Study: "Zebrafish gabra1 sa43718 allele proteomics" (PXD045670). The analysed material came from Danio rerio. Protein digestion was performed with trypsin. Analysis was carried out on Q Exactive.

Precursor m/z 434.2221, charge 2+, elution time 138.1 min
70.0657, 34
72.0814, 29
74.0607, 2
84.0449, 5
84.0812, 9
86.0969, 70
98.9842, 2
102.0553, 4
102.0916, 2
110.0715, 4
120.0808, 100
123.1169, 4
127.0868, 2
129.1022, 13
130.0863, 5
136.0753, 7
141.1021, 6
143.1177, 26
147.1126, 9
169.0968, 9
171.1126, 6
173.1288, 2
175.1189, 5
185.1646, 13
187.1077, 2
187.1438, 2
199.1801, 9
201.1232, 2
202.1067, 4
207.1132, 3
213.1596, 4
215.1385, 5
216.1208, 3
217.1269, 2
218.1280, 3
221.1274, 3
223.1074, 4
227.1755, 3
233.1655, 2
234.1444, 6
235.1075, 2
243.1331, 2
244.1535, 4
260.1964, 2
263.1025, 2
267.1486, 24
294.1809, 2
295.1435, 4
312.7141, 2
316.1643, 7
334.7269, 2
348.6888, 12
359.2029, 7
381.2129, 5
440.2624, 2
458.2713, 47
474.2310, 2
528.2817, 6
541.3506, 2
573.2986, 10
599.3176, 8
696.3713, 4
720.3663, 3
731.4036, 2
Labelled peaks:
y4 458.2713
y5 +D 573.2986
y6 +F 720.3663
b2 +FF 295.1435
y4-H2O 440.2624
y4-NH3(2+) 221.1274
a2 267.1486
int FD-CO 235.1075
int FD 263.1025
Imm-P 70.0657
Imm-V 72.0814
Imm-F 120.0808
Peptide call: FFDPSRV (prob. 0.95)
PTMs: none
Calculated monoisotopic mass: 866.4287 Da
Cleavages seen: 3 of 6
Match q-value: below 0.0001
Organism: Danio rerio
Observed mass: 866.430 Da